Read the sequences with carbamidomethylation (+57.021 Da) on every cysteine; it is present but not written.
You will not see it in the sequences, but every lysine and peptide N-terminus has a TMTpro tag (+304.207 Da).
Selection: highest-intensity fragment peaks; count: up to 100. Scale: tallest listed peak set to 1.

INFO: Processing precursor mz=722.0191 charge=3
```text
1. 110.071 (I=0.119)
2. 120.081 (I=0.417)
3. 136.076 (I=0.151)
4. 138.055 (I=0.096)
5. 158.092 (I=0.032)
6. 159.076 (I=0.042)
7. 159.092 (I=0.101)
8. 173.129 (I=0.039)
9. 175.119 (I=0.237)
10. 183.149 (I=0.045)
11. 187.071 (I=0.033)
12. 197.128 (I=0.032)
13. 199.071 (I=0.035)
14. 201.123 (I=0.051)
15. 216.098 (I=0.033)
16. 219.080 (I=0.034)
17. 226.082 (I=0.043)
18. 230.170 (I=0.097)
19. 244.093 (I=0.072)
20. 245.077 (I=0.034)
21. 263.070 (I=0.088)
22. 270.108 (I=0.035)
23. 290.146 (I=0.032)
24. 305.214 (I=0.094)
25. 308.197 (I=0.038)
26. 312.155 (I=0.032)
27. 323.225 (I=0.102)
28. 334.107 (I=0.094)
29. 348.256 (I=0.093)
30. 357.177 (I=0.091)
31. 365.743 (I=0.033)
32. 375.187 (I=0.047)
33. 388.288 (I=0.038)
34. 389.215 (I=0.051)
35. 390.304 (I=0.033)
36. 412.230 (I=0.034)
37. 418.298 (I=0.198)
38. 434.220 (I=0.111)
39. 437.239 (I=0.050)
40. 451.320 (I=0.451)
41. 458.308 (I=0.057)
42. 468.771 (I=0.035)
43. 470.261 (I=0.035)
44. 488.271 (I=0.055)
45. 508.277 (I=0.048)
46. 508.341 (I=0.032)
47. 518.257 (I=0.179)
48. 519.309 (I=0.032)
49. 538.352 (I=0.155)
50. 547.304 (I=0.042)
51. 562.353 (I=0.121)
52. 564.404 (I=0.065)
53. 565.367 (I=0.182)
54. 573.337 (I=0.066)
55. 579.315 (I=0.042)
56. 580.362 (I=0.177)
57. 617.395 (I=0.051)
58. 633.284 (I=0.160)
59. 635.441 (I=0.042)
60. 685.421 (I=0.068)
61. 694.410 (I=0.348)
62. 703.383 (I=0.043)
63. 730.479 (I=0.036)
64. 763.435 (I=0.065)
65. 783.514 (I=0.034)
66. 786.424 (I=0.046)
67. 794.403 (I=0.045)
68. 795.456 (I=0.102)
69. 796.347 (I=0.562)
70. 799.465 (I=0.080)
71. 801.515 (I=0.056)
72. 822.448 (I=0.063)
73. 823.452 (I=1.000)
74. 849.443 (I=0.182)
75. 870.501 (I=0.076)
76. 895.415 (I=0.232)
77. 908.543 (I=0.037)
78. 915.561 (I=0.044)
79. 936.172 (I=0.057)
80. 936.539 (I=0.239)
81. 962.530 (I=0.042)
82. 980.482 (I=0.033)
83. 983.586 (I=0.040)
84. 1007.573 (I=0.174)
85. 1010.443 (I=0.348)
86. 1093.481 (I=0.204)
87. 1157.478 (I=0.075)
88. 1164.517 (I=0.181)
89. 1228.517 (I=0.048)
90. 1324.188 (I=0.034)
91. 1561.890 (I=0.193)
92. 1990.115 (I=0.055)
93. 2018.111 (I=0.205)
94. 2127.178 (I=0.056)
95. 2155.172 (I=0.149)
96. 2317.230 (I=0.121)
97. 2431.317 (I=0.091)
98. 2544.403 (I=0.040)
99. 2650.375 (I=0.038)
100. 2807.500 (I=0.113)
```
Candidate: LFEELAM[+15.9949]DVYDEVDR, probability 99%
Modifications: oxidation on M7 | Chemical formula: C89[13C]7H147N19[15N]2O33S | Error: -0.5 ppm | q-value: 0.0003 | Neutral mass: 2163.035 Da | Residues the ladder does not order: none
Annotation: immonium F at 120.081 | immonium Y at 136.076 | y1-NH3 at 158.092 | y1 at 175.119 | int(AM[+15.9949]) at 219.080 | int(DE) at 245.077 | int(M[+15.9949]D) at 263.070 | y2 at 290.146 | tag ion at 305.214 | int(AM[+15.9949]D) at 334.107 | y3 at 389.215 | a1 at 390.304 | b1 at 418.298 | y4 at 518.257 | b2 at 565.367 | y5 at 633.284 | b3 at 694.410 | a4 at 795.456 | y6 at 796.347 | b4 at 823.452 | y7 at 895.415 | a5 at 908.543 | b5 at 936.539 | b6 at 1007.573 | y8 at 1010.443 | y9-CH4SO at 1093.481 | y9 at 1157.478 | y10-CH4SO at 1164.517 | y10 at 1228.517

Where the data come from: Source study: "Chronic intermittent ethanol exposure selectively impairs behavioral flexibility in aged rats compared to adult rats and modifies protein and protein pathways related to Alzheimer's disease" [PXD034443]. In terms of species, the sample is from Rattus norvegicus. Experimental condition: material: hippocampus; time: young adult (8 weeks old at start); tmt mix: ethanol gavage and water gavage rats; fraction: 15. Protease used: trypsin. Data acquired on Q Exactive HF.